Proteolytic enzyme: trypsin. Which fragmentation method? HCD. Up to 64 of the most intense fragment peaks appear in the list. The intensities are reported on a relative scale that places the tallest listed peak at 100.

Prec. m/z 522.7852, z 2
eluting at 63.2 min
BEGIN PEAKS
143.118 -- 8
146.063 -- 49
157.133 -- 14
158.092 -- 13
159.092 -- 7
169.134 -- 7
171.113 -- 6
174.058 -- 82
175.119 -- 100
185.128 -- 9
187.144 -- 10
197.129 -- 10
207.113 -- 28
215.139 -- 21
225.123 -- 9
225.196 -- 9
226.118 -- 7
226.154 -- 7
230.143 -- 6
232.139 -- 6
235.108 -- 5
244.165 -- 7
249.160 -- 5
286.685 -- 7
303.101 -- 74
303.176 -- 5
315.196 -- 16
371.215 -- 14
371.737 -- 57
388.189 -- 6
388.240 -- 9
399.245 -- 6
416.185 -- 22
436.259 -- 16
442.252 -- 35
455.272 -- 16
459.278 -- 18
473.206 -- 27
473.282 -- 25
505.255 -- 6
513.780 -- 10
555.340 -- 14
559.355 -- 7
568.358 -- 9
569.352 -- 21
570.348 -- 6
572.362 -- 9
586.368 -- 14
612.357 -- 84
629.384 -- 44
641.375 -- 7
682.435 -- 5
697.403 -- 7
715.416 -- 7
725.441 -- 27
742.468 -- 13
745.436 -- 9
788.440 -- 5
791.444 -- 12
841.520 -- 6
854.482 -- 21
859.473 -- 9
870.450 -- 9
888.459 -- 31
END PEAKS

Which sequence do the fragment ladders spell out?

Converting the precursor at m/z 522.7852 (2+) to neutral mass gives 1043.556 Da.

Beginning at water plus a proton (19.018), read the y ions from the C-terminus:
y1 175.119: +156.101 = R
y3 388.240: +213.121 = tentatively G + R, or N + V, order unknown
y4 459.278: +71.038 = A
y5 572.362: +113.084 = L/I
y6 629.384: +57.022 = G
y7 742.468: +113.084 = L/I
Mass difference, last y ion to MH+: 302.10 = an unresolved gap

b-ion series, N-terminus onward, starting at 1.007 (a proton):
b1 174.058: +173.051 = M with the terminal +42.01
b2 303.101: +129.043 = E
b3 416.185: +113.084 = L/I
b4 473.206: +57.021 = G
b? 870.450: +397.244 = an unresolved gap
The last b ion falls 156.10 short of MH+ minus water, which corresponds to R

Putting the steps together: [Acetyl]-MELGLA(213.121 Da)R. This is not a full sequence. Read L as L or I.

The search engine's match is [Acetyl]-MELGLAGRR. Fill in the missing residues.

213.121 Da is GR, whose residues add up to 213.123.
Whole peptide: calculated 1043.555 Da, measured 1043.556.

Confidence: very strong
Peak identities: 175.119 -> y1, 612.357 -> y6-NH3, 174.058 -> b1, 303.101 -> b2, 371.737 -> y7++, 146.063 -> a1, 629.384 -> y6, 442.252 -> y4-NH3, 725.441 -> y7-NH3, 473.206 -> b4, 416.185 -> b3, 854.482 -> y8-NH3, 459.278 -> y4, 436.259 -> y8++, 315.196 -> y6++, 555.340 -> y5-NH3, 157.133 -> int. LA-CO, 371.215 -> y3-NH3, 158.092 -> y1-NH3, 742.468 -> y7, 513.780 -> prec-H2O++, 388.240 -> y3, 572.362 -> y5, 185.128 -> int. LA, 870.450 -> b8, 143.118 -> int. LG-CO, 286.685 -> y5++, 171.113 -> int. LG, 388.189 -> a3, 230.143 -> y4++